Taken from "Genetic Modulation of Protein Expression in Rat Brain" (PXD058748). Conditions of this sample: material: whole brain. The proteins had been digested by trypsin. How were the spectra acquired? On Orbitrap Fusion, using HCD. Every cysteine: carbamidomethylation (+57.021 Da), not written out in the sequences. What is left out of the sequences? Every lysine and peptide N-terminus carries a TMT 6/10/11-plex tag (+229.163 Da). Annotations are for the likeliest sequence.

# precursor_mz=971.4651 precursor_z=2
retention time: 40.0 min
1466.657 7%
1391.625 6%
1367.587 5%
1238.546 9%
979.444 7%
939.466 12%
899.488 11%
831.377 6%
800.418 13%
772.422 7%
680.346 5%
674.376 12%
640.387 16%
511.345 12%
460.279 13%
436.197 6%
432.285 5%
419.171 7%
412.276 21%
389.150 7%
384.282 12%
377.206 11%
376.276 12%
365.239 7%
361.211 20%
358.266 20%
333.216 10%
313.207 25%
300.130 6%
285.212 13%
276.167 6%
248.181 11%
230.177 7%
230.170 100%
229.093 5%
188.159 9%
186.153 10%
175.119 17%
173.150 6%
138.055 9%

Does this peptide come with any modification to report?
Yes. Modification(s): oxidation on M1.

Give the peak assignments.
y1+ = 175.119, y2+ = 276.167, y3+ = 436.197, y8+ = 979.444, y10+ = 1238.546, y11+ = 1367.587, y12+ = 1466.657, b1+ = 377.206, y3-NH3+ = 419.171, y7-NH3+ = 831.377, b2-CH4SO+ = 412.276, b3-CH4SO+ = 511.345, b4-CH4SO+ = 640.387, b5-CH4SO+ = 800.418, b6-CH4SO+ = 899.488, prec-CH4SO++ = 939.466, tag ion = 230.170

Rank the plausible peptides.
M(+15.99)VVECVMNNAICTR - 99%

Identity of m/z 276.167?
m/z 276.167 = y2+; the last 2 residues (TR), charge 1+.

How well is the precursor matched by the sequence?
By calculation the m/z is 971.4644, which means an error of +0.7 ppm.

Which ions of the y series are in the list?
y1, y2, y3, y8, y10, y11 and y12.